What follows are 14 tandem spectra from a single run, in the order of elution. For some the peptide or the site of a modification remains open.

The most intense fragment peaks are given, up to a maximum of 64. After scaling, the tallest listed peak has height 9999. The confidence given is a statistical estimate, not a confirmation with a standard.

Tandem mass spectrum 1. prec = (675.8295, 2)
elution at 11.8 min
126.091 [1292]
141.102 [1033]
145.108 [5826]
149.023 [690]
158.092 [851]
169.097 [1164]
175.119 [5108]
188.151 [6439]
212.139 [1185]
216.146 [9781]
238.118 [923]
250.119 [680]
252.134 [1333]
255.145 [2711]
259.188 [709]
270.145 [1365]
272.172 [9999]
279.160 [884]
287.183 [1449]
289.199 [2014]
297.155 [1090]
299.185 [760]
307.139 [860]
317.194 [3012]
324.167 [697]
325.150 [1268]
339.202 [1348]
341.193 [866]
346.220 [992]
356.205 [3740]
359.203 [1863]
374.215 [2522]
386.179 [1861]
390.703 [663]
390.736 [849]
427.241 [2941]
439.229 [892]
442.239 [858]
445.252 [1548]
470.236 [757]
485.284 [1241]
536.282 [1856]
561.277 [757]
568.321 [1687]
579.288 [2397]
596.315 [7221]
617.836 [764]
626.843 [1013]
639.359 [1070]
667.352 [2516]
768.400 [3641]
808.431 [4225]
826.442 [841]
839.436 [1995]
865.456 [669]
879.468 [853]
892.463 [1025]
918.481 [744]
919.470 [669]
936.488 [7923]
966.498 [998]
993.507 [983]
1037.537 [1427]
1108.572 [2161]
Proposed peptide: [iTRAQ4plex]-ATPATAPGTS[Phospho]PR (0.65); alternatively [iTRAQ4plex]-ATPATAPGT[Phospho]SPR (0.30)
The doubt is over which residue is modified.
From protein: Arf-GAP with GTPase, ANK repeat and PH domain-containing protein 3 (AGAP3, Q96P47)
Assignments, assuming the first: 175.119 y1, 272.172 y2, 216.146 b1, 317.194 b2, 485.284 b4, 158.092 y1-NH3, 255.145 y2-NH3, 341.193 y3-H3PO4, 442.239 y4-H3PO4, 596.315 y6-H3PO4, 667.352 y7-H3PO4, 768.400 y8-H3PO4, 839.436 y9-H3PO4, 936.488 y10-H3PO4, 1037.537 y11-H3PO4, 299.185 b2-H2O, 568.321 b5-H2O, 639.359 b6-H2O, 188.151 a1, 289.199 a2, 626.843 parent-H3PO4^2+, 141.102 internal PA-CO, 169.097 internal PA, 252.134 internal TPA-H2O, 270.145 internal TPA, 145.108 intact tag

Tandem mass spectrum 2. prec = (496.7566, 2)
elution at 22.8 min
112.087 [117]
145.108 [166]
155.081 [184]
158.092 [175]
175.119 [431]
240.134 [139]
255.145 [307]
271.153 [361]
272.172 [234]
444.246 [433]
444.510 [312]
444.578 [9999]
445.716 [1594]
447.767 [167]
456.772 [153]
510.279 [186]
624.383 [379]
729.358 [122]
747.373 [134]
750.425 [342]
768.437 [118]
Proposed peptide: unassigned

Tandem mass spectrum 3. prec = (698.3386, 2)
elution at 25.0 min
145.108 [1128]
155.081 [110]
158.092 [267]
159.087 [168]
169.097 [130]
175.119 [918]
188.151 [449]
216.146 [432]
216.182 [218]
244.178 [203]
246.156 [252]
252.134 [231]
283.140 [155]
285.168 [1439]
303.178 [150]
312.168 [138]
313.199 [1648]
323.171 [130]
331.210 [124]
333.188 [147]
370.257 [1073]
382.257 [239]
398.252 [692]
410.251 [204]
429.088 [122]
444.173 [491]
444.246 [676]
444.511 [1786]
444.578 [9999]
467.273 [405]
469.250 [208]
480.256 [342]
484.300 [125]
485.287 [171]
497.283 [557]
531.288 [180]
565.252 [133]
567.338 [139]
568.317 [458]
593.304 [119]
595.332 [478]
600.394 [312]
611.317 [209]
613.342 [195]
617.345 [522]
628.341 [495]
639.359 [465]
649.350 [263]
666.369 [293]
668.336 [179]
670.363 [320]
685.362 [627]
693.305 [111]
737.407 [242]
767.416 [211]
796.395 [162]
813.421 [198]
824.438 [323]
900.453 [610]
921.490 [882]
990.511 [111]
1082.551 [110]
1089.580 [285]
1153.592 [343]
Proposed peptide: [iTRAQ4plex]-AS[Phospho]ISQGPPTASR (0.98)
Precursor error: -3.6 ppm; Explained intensity: 29%; From protein: Dedicator of cytokinesis protein 6 (DOCK6, Q96HP0)
Assignments: 175.119 y1, 333.188 y3, 531.288 y5, 628.341 y6, 685.362 y7, 813.421 y8, 900.453 y9, 216.146 b1, 158.092 y1-NH3, 611.317 y6-NH3, 668.336 y7-NH3, 796.395 y8-NH3, 1082.551 y11-H3PO4, 285.168 b2-H3PO4, 398.252 b3-H3PO4, 485.287 b4-H3PO4, 565.252 b4-H2O, 613.342 b5-H3PO4, 693.305 b5-H2O, 670.363 b6-H3PO4, 767.416 b7-H3PO4, 188.151 a1, 649.350 parent-H3PO4^2+, 252.134 internal GPP, 283.140 internal QGP, 145.108 intact tag

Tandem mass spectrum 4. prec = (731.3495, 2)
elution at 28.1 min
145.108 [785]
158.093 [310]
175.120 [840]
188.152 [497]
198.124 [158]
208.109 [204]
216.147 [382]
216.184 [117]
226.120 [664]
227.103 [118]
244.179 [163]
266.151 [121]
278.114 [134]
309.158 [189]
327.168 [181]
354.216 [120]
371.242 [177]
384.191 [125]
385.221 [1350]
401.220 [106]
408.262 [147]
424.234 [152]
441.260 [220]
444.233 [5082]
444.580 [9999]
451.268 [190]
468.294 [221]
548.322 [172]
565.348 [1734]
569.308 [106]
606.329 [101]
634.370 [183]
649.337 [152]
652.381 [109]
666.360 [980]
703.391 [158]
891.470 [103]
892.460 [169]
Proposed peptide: no confident match

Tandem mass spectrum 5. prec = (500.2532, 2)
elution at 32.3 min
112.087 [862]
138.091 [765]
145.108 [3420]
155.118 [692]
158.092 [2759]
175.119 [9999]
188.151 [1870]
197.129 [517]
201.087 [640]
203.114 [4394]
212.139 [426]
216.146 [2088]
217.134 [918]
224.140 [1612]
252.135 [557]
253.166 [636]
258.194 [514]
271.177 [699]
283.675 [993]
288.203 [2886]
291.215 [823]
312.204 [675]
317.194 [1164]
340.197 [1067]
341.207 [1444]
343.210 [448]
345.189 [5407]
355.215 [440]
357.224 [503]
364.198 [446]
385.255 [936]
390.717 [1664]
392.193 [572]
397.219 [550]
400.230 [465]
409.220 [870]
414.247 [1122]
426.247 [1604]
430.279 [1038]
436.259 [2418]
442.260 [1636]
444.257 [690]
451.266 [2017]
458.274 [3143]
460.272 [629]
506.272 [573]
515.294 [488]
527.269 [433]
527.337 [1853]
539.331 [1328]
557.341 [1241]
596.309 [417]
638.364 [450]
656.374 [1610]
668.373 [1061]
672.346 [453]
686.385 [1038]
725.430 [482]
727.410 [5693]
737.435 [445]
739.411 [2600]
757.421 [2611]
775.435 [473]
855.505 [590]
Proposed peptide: unknown

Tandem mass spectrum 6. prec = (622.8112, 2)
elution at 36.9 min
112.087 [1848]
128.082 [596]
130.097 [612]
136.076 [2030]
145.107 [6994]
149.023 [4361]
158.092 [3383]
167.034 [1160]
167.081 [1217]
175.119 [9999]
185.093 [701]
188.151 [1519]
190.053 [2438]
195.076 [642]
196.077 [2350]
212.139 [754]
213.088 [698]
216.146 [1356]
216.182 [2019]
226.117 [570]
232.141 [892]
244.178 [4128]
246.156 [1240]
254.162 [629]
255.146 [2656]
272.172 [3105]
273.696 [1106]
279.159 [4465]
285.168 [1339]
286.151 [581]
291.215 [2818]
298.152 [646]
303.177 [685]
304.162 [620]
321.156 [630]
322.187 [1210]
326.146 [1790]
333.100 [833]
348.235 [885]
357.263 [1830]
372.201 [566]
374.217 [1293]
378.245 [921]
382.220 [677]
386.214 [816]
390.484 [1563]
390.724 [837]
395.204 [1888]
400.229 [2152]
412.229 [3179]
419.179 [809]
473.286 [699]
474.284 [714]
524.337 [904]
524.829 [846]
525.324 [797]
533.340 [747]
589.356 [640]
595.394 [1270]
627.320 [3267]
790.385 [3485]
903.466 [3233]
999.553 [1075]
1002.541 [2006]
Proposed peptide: [iTRAQ4plex]-VIYS[Phospho]QPSAR (0.55); alternatively [iTRAQ4plex]-VIYSQPS[Phospho]AR (0.40)
The doubt is over which residue is modified.
From protein: Junctional adhesion molecule A (F11R, Q9Y624)
Assignments, assuming the first: 175.119 y1, 246.156 y2, 244.178 b1, 357.263 b2, 158.092 y1-NH3, 412.229 y4-H2O, 627.320 y6-H3PO4, 790.385 y7-H3PO4, 903.466 y8-H3PO4, 589.356 b4-H3PO4, 216.182 a1, 112.087 imm. R-NH3, 136.076 imm. Y, 145.107 intact tag

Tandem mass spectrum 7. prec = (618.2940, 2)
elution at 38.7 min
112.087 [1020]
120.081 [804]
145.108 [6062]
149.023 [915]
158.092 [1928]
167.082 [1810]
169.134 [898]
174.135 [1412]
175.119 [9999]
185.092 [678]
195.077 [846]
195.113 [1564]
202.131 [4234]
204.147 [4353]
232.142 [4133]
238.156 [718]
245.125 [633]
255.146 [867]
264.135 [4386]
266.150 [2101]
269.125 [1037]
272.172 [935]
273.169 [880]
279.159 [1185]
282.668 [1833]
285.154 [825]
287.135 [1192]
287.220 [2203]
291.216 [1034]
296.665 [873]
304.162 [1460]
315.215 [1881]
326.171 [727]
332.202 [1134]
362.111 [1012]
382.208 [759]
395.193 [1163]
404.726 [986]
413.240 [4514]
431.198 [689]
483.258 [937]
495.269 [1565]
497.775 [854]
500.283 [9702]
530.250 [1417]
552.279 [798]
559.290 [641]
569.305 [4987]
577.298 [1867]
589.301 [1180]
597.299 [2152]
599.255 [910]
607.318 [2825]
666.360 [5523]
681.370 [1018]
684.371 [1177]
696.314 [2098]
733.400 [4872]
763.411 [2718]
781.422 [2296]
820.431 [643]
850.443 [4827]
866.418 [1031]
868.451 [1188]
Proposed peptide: no peptide assigned

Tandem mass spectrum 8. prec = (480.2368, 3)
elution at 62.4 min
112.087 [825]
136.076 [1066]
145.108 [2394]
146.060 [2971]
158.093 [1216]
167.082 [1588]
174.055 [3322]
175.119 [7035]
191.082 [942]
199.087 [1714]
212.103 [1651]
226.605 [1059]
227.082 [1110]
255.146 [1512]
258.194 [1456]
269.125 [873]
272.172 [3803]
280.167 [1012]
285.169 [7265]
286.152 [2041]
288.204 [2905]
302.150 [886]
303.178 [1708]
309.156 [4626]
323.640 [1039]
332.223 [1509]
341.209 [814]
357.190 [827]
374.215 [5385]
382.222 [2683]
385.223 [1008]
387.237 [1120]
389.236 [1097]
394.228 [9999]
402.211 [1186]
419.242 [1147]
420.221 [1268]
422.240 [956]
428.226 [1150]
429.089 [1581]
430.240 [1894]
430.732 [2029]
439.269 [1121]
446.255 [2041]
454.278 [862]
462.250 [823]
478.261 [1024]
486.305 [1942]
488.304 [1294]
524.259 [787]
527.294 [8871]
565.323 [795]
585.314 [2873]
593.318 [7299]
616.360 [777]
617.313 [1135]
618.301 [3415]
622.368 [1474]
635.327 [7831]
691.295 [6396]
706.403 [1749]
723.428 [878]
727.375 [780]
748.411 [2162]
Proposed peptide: no reliable match

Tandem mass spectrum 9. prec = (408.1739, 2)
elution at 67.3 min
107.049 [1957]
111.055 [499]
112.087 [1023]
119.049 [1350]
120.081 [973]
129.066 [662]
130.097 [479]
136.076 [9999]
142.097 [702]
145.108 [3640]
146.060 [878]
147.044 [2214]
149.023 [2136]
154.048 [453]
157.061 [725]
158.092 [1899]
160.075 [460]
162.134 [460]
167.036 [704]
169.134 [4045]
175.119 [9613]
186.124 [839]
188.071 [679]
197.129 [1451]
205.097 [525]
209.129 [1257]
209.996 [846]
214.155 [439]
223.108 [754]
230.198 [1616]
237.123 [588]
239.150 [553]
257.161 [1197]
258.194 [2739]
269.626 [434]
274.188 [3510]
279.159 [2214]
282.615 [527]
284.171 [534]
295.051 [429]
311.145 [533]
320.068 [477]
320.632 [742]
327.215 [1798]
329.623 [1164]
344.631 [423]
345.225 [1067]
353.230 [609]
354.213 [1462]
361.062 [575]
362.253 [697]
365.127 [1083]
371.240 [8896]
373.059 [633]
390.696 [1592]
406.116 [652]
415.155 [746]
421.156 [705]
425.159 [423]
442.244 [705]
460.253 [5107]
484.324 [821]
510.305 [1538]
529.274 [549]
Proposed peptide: unassigned

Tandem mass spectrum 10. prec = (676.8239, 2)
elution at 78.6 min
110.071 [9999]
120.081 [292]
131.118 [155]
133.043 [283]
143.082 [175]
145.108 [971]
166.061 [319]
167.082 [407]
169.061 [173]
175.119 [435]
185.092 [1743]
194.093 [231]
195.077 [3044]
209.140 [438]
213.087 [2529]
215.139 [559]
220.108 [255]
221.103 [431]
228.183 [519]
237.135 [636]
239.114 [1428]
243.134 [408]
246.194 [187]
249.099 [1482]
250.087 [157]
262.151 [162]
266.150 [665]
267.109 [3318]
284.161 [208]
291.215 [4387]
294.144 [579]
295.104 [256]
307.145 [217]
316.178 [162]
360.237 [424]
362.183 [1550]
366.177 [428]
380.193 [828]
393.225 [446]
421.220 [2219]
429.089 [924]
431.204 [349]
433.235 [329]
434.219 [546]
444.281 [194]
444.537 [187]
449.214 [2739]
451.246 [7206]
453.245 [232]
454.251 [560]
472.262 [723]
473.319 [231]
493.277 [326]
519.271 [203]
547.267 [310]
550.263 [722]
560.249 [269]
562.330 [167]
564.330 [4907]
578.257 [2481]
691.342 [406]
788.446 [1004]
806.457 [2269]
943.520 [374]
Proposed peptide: [Acetyl]-S[Phospho]TVHEILC[Carbamidomethyl]K[iTRAQ4plex] (0.70); alternatively [Acetyl]-ST[Phospho]VHEILC[Carbamidomethyl]K[iTRAQ4plex] (0.25)
The doubt is over which residue is modified.
Assignments, assuming the first: 291.215 y1, 451.246 y2, 564.330 y3, 806.457 y5, 943.520 y6, 472.262 y6^2+, 433.235 y2-H2O, 434.219 y2-NH3, 788.446 y5-H2O, 213.087 b2-H3PO4, 449.214 b4-H3PO4, 578.257 b5-H3PO4, 691.342 b6-H3PO4, 209.140 internal VH-CO, 215.139 internal EI-CO, 237.135 internal VH, 239.114 internal HE-CO, 243.134 internal EI, 249.099 internal HE-H2O, 267.109 internal HE, 362.183 internal HEI-H2O, 366.177 internal VHE, 380.193 internal HEI, 493.277 internal HEIL, 110.071 imm. H, 133.043 imm. C(cam), 145.108 intact tag

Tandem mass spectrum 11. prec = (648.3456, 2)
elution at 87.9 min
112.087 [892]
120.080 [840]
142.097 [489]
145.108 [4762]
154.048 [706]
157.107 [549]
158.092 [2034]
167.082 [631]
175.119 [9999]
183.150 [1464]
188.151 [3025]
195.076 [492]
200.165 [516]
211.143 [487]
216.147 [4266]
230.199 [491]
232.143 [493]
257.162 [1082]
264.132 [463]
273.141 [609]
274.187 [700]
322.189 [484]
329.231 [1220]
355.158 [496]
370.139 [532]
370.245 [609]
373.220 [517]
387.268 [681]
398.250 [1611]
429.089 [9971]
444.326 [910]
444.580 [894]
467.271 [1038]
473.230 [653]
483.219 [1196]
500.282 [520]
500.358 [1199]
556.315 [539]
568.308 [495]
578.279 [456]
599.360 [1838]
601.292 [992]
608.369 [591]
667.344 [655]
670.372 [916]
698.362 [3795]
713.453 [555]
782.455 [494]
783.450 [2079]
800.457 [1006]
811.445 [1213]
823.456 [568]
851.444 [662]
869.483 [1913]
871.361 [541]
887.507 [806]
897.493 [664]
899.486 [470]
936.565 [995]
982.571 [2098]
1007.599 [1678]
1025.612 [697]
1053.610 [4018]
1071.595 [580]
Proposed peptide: none found

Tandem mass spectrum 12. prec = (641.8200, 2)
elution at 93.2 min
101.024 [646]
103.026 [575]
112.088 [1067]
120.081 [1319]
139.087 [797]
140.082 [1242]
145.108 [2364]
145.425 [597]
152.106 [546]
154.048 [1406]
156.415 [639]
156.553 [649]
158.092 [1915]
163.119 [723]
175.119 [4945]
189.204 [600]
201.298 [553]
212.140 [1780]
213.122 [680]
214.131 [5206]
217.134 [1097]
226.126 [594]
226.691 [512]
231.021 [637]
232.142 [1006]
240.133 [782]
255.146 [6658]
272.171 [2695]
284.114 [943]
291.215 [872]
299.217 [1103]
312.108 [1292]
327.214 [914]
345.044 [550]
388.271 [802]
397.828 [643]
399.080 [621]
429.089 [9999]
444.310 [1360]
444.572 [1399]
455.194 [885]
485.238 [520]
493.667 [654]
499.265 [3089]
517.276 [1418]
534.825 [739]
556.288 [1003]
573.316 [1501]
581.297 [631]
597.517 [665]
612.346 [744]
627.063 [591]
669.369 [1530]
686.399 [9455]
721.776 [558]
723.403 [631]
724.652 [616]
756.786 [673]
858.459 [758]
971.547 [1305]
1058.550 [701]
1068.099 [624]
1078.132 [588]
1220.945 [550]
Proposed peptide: [iTRAQ4plex]-S[Phospho]LGDLGPFPR (0.95)
Precursor error: +1.1 ppm; Explained intensity: 47%; From protein: Uncharacterized protein C6orf141 (C6orf141, Q5SZD1)
Assignments: 175.119 y1, 272.171 y2, 573.316 y5, 686.399 y6, 858.459 y8, 971.547 y9, 312.108 b1, 158.092 y1-NH3, 255.146 y2-NH3, 556.288 y5-NH3, 327.214 b2-H3PO4, 499.265 b4-H3PO4, 612.346 b5-H3PO4, 669.369 b6-H3PO4, 284.114 a1, 112.088 imm. R-NH3, 120.081 imm. F, 145.108 intact tag

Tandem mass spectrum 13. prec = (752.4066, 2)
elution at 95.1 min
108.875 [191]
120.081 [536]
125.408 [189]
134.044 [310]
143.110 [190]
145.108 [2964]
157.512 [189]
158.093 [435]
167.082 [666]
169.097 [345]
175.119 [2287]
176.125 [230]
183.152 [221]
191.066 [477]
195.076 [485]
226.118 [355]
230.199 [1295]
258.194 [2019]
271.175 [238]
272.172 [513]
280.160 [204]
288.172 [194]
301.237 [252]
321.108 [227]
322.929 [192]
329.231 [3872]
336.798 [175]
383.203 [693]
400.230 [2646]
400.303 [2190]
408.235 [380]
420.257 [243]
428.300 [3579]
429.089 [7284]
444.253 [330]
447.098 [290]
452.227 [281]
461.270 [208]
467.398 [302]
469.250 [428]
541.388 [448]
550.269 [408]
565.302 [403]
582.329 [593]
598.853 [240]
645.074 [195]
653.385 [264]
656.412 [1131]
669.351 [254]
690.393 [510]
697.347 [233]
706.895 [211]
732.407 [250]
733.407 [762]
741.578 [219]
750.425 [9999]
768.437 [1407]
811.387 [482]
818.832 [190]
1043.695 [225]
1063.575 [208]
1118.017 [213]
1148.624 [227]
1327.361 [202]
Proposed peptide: [iTRAQ4plex]-LAVLDPALS[Phospho]PQR (0.99)
Precursor error: +0.4 ppm; Explained intensity: 61%; From protein: Zinc finger SWIM domain-containing protein 8 (ZSWIM8, A7E2V4)
Assignments: 175.119 y1, 400.230 y3, 258.194 b1, 329.231 b2, 428.300 b3, 541.388 b4, 656.412 b5, 158.093 y1-NH3, 383.203 y3-NH3, 469.250 y4-H3PO4, 750.425 y7-H3PO4, 230.199 a1, 301.237 a2, 400.303 a3, 169.097 internal PA, 226.118 internal PQ, 145.108 intact tag, 176.125 y1 isotope

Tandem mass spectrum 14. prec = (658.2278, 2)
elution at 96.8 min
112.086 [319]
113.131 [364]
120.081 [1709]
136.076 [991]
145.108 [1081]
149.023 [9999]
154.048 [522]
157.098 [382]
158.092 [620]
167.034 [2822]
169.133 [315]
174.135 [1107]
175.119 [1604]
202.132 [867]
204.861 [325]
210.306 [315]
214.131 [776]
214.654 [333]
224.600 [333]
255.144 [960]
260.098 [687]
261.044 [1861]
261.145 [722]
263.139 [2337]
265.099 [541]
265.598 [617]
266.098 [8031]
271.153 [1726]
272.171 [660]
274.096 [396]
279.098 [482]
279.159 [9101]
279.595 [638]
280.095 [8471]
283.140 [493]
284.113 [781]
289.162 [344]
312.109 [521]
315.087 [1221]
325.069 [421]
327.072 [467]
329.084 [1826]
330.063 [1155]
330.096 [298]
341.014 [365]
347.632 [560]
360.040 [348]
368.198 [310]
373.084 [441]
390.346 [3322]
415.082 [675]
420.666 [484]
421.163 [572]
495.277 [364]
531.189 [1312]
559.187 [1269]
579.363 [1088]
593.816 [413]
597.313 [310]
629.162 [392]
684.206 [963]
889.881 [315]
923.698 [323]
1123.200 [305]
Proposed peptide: not identified

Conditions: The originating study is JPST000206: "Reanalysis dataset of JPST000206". In terms of species, the sample is from Homo sapiens. Sample conditions: strain: HCT116; material: cells; extract: IMAC phosphopeptide enrichment; itraq mix: metastatic clone (116, 117) and non-metastatic parent clone (114, 115). For digestion, trypsin was used. The instrument was LTQ Orbitrap Velos.